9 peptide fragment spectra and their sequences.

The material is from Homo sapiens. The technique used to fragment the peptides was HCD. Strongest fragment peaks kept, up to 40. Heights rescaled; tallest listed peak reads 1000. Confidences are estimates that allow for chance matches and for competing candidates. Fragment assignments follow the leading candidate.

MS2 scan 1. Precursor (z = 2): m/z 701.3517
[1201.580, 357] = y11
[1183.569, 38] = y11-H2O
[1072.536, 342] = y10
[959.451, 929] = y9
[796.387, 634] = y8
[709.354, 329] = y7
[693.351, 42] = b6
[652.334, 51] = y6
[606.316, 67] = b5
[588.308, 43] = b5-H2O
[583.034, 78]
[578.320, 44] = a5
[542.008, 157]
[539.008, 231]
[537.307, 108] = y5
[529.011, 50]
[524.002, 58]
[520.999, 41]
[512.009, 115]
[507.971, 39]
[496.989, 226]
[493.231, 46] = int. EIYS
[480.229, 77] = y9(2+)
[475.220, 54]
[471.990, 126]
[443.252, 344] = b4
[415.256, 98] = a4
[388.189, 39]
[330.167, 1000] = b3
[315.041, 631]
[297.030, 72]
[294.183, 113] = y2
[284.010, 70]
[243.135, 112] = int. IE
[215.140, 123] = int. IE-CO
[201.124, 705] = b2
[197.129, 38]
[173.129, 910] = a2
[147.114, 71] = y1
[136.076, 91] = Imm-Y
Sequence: SIEIYSGDGSVFK
Confidence: firm
Residues whose order the peaks leave open: S1-I2, G9-V11

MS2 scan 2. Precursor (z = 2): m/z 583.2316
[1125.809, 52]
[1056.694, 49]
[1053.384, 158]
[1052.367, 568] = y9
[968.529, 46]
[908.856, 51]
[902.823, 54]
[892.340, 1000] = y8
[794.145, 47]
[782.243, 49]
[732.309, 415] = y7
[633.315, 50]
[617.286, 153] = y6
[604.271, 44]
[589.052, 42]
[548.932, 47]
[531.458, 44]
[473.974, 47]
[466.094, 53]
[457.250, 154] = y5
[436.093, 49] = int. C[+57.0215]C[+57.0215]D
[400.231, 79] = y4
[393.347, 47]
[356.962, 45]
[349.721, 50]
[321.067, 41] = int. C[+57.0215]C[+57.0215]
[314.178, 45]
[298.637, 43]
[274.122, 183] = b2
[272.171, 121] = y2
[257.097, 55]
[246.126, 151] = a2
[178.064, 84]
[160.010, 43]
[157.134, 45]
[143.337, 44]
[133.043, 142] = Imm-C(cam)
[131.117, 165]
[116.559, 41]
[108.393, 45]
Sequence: IC[+57.0215]C[+57.0215]DC[+57.0215]GGAPR
Confidence: firm
Residues whose order the peaks leave open: G7-A8, P9-R10

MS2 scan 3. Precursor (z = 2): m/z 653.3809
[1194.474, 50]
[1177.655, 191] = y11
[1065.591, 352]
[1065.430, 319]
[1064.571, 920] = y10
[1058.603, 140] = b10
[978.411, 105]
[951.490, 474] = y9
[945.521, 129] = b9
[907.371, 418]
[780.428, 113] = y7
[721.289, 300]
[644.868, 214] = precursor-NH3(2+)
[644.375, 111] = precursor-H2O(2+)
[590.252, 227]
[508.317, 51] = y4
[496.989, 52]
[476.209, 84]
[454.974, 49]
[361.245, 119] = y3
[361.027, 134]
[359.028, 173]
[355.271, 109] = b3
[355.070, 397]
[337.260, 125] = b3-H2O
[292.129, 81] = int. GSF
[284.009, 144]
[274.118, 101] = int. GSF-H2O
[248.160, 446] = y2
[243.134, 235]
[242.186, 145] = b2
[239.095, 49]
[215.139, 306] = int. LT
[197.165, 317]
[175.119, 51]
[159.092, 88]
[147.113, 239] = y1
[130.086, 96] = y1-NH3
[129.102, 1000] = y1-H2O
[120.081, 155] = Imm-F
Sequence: KILGNQGSFLTK
Confidence: firm
Residues whose order the peaks leave open: G4-N5, Q6-S8

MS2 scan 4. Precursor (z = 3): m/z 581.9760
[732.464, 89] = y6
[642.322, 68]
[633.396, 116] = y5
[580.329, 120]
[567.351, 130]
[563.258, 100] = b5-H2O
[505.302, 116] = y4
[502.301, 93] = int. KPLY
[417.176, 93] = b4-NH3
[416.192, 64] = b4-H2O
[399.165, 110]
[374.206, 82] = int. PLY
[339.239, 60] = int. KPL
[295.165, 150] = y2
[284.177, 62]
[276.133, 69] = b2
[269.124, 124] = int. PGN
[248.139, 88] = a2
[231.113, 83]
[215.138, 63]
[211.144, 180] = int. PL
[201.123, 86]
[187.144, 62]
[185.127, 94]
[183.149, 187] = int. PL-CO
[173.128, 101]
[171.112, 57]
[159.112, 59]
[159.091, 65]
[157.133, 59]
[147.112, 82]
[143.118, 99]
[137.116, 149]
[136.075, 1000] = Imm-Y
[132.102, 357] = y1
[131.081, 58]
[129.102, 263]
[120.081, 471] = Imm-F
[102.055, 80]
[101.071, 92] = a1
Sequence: QFGTFPGNYVKPLYL
Confidence: good
Residues whose order the peaks leave open: Q1-F2, G3-Y9, P12-L13

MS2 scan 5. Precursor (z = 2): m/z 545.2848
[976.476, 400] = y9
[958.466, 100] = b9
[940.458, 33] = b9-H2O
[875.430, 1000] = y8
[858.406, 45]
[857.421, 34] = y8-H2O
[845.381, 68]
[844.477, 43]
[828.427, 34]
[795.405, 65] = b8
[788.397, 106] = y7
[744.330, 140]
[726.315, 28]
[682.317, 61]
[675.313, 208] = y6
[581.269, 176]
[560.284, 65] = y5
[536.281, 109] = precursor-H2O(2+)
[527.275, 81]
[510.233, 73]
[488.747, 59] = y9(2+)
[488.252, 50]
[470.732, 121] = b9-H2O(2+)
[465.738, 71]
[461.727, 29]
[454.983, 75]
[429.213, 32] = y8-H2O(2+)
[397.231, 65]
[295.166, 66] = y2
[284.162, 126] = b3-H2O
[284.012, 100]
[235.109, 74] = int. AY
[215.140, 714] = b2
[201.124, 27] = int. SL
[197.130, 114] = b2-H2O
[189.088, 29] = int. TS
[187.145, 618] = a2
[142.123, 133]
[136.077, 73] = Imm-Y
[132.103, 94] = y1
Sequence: ITSLDGHAYL
Confidence: firm
Residues whose order the peaks leave open: G6-A8

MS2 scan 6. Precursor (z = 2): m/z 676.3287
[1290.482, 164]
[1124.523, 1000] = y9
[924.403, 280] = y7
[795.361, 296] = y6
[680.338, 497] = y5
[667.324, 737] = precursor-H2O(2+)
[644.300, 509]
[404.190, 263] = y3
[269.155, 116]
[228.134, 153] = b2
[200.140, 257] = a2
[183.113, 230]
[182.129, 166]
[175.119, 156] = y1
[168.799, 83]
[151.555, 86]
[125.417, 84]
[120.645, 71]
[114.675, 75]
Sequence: QVSLEDYINDR
Confidence: firm
Residues whose order the peaks leave open: Q1-V2, S3-L4, Y7-I8, N9-D10

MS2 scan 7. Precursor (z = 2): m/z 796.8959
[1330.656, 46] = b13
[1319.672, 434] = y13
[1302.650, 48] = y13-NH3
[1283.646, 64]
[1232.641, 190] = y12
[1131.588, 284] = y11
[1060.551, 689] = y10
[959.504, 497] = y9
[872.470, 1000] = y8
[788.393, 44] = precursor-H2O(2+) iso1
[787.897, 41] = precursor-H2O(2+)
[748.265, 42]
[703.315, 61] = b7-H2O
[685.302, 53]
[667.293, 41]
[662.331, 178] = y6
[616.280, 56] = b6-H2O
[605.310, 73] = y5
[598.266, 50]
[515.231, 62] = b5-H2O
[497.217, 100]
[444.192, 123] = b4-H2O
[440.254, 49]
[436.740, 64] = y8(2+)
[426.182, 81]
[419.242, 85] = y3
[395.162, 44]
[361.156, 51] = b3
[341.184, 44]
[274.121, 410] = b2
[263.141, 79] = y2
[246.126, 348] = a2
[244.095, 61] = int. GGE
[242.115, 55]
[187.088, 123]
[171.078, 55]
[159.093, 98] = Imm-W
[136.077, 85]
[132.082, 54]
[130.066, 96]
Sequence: SWSTATSPLGGERPF
Confidence: firm
Residues whose order the peaks leave open: S1-W2, P8-L9, G11-E12, P14-F15

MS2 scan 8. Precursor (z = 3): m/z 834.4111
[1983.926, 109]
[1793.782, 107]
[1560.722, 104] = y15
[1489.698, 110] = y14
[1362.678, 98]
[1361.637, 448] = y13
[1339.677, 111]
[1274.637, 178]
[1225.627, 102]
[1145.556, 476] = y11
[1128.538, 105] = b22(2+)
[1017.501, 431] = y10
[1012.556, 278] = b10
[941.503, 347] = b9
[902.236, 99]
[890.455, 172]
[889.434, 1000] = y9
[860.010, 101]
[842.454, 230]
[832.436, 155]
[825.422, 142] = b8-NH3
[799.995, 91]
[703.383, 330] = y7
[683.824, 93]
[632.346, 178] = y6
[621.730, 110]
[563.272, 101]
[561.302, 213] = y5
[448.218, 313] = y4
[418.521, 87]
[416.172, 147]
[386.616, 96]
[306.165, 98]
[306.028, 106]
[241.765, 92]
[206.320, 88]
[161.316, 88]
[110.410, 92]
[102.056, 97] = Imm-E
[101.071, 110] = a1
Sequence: QNSKLEAAVAQSEQQGEAALSDAR
Confidence: good
Residues whose order the peaks leave open: Q1-V9, S12-E13, G16-E17, S21-D22, A23-R24

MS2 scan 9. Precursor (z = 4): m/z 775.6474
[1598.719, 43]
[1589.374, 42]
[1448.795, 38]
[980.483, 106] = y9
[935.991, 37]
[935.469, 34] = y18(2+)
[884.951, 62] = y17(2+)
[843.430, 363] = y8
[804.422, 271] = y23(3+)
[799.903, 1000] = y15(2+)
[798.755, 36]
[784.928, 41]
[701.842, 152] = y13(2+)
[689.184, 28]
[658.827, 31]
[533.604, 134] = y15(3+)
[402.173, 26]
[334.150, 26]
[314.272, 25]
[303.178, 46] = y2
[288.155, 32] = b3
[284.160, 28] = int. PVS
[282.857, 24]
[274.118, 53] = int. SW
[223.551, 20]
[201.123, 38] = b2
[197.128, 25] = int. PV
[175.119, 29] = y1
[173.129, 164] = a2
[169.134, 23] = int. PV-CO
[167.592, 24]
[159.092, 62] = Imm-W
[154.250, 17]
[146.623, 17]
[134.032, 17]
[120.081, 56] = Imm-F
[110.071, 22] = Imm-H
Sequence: SISWQSPPVTFTGIPVSPTHHPVGTGEQR
Confidence: good
Residues whose order the peaks leave open: S1-I2, W4-S6, P7-F11, G13-I14, P15-V16, S17-H20, P22-E27